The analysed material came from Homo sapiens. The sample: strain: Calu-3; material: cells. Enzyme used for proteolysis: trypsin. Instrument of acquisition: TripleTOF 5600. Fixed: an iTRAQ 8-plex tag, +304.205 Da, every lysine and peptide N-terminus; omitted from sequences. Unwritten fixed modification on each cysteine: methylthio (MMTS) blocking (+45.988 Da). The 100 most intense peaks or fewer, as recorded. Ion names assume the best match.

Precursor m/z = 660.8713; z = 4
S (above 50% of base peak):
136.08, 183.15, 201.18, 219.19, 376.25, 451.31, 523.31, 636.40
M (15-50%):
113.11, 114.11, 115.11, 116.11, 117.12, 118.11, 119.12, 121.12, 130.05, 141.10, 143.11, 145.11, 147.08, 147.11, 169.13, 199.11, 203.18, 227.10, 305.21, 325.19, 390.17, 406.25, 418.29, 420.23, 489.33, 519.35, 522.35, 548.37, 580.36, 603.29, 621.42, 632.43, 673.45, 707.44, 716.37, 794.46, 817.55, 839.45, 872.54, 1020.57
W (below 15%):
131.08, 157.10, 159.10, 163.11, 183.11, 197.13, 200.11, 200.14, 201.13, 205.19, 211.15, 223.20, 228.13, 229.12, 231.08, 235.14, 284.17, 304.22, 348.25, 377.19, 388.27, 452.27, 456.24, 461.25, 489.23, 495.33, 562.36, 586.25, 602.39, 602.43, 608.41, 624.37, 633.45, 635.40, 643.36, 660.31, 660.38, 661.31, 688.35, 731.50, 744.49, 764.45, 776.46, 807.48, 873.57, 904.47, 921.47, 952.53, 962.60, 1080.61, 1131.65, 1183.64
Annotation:
* 147.08 = y1 +Q
* 807.48 = y5
* 1131.65 = y8 +PIN
* 376.25 = b1 +A
* 523.31 = b2 +F
* 636.40 = b3 +L
* 707.44 = b4 +A
* 794.46 = b5 +S
* 1020.57 = b7 +PE
* 1183.64 = b8 +Y
* 130.05 = y1-17
* 562.36 = y2-17
* 904.47 = y6-17
* 776.46 = b5-18
* 348.25 = a1
* 495.33 = a2
* 608.41 = a3
* 325.19 = internal NLP
* 390.17 = internal PEY
* 489.23 = internal PEYV
* 136.08 = Y immonium
* 113.11 = tag reporter
* 114.11 = tag reporter
* 115.11 = tag reporter
* 116.11 = tag reporter
* 117.12 = tag reporter
* 118.11 = tag reporter
* 119.12 = tag reporter
* 121.12 = tag reporter
Suggested sequence: AFLASPEYVNLPINGNGKQ
Est. probability: 0.99
PTMs: only the fixed ones
Mass error: +1.1 ppm
Intensity explained: 42%
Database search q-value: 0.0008
Source protein: Glutathione S-transferase P (GSTP1, P09211)
Residues: 192-210
Taxon: Homo sapiens
Observed mass: 2639.456 Da
Order not shown by the fragments: P6-E7, V9-L11, P12-N14, G15-K18